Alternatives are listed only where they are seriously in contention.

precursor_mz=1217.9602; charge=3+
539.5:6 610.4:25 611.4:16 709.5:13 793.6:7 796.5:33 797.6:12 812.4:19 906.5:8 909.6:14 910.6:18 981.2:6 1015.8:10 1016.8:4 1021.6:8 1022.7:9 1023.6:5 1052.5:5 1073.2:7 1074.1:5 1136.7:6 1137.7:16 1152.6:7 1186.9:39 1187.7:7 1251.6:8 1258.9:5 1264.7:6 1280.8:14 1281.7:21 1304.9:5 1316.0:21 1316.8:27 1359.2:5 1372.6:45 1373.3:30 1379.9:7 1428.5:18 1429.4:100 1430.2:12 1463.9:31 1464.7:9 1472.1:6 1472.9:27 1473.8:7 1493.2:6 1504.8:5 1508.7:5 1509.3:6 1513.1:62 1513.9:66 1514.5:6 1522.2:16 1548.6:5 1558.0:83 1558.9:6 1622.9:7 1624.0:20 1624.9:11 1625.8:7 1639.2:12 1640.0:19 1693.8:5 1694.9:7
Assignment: [TMT6plex]-HVVLDEVDQMLDMGFADQVEEILSVAYK[TMT6plex]
Confidence: 0.99
PTMs: a TMT 6/10/11-plex tag on the N-terminus and a TMT 6/10/11-plex tag on K28; Elemental formula: C157[13C]8H261N35[15N]2O51S2; Calculated mass: 3650.8618 Da; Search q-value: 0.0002; Protein: Nucleolar RNA helicase 2 (DDX21, Q9NR30); Protein positions: 335-362; Precursor neutral mass: 3650.859 Da
Peak assignments: 1513.1 [b(25)-H2O++], 1372.6 [b(22)++], 1186.9 [b(19)++], 796.5 [y(5)], 610.4 [y(3)], 1316.0 [b(21)++ or y(21)++], 1624.0 [b(12)], 812.4 [b(12)++ or y(12)++], 1428.5 [b(23)++], 1522.2 [b(25)++], 909.6 [y(6)], 1280.8 [y(9)], 709.5 [y(4)], 1430.2 [y(23)++], 797.6 [y(5) M+1], 1639.2 [b(27)++], 1624.9 [b(12) M+1], 1015.8 [b(16)++], 1022.7 [y(7)], 906.5 [b(14)++], 1021.6 [b(7)], 1622.9 [y(12)], 1379.9 [y(10)], 793.6 [b(5)], 1136.7 [b(8)], 1264.7 [b(9)], 539.5 [y(2)], 1258.9 [y(20)++], 1023.6 [y(7) M+1]

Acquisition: Derived from Homo sapiens. The proteins underwent trypsin digestion. Data were collected with CID fragmentation on Orbitrap Fusion Lumos. Fragment tolerance: 0.5 m/z.